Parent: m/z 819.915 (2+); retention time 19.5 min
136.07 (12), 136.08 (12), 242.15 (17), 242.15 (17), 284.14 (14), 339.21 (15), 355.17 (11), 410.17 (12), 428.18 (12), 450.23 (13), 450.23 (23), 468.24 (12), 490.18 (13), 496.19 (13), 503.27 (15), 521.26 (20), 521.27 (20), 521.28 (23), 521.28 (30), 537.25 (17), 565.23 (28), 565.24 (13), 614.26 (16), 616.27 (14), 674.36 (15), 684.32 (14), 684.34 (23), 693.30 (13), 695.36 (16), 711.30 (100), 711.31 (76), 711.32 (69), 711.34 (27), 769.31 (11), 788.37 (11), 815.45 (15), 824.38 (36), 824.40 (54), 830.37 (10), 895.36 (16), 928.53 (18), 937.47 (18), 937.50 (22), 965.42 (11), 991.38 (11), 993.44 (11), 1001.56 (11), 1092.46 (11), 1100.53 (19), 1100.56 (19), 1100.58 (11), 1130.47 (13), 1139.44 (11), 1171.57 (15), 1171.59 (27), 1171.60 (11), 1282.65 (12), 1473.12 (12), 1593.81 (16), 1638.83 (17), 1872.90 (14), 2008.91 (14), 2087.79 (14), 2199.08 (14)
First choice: EPIQAYIIPSGDAHQ, very strong
Molecular formula: C73H111N19O24
Calculated monoisotopic mass: 1637.8049 Da
Bonds covered: 8 of 14
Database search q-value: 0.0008
Taxon: Homo sapiens
Measured neutral mass: 1637.815 Da
Order not fixed by the main ion series: E1-Q4, S10-D12, H14-Q15
Assignments: y2 284.14, y3 355.17, y6 614.26, y7 711.31, y8 824.40, y9 937.47, y10 1100.53, y11 1171.57, b4 468.24, b7 815.45, b8 928.53, y7-H2O 693.30, y12-NH3 1282.65, b4-H2O 450.23, b5-H2O 521.27, b6-H2O 684.34, precursor 1638.83, PIQ internal 339.21, PSGDA internal 428.18, PSGDAH internal 565.24, imm(Y) 136.08

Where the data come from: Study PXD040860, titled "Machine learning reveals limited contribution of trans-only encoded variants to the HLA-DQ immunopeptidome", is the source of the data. The sample was taken from Homo sapiens. Recorded for this sample: run type: fraction series; strain: IHW09061; material: HLA-homozygous B lymphoblastoid cells; medium: RPMI with 15% fetal bovine serum and sodium pyruvate; extract: HLA-DQ-bound peptides (SPVL3 antibody affinity eluate); fraction: RP-HPLC fraction 21. There was no protease digestion in this experiment. The mass spectrometer used for acquisition was TripleTOF 5600.